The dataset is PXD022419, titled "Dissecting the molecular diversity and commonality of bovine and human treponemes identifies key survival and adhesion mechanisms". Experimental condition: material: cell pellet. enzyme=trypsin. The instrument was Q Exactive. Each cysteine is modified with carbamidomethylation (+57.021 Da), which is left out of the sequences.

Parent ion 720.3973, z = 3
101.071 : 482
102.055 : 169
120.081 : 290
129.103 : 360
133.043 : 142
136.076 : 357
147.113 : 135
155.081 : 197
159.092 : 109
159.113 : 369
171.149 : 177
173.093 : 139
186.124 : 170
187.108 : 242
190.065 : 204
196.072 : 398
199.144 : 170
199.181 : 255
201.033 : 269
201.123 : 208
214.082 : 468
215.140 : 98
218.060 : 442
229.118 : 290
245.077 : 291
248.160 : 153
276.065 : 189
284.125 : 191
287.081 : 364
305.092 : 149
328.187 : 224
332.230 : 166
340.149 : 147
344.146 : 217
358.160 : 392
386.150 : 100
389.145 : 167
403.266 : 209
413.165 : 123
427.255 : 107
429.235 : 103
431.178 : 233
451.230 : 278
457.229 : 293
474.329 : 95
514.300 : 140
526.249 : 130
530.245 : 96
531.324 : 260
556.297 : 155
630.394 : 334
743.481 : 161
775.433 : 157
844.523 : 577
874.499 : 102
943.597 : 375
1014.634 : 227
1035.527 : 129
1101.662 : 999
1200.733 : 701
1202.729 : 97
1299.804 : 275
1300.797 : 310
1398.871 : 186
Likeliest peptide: GCSVEDIVVVSAVTLVQAGKK
How sure: confident
Formula: C93H163N25O31S; Theoretical neutral mass: 2158.1668 Da; Precursor mass error: +1.5 ppm; Bonds covered: 15 of 20; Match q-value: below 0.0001; Measured neutral mass: 2158.170 Da
Assigned peaks:
y1 +K: 147.113
y3 +GK: 332.230
y4 +A: 403.266
y5 +Q: 531.324
y6 +V: 630.394
y7 +L: 743.481
y8 +T: 844.523
y9 +V: 943.597
y10 +A: 1014.634
y11 +S: 1101.662
y12 +V: 1200.733
y13 +V: 1299.804
y14 +V: 1398.871
b2 +GC: 218.060
b3 +S: 305.092
y1-H2O: 129.103
y5-NH3: 514.300
b3-H2O: 287.081
b4-H2O: 386.150
a2: 190.065
int. DIV: 328.187
int. EDI-H2O: 340.149
int. VED: 344.146
int. EDI: 358.160
int. DIVV: 427.255
int. SVED: 431.178
int. VEDI: 457.229
immonium Q: 101.071
immonium E: 102.055
immonium C(cam): 133.043
y13 isotope: 1300.797
Probably co-isolated: ATELDPQYNQGAVWDLLTK, charge 3, m/z 721.36; its peaks: b2 173.093, y2 248.160, y4 474.329, b5 530.245, y6 775.433, y7 874.499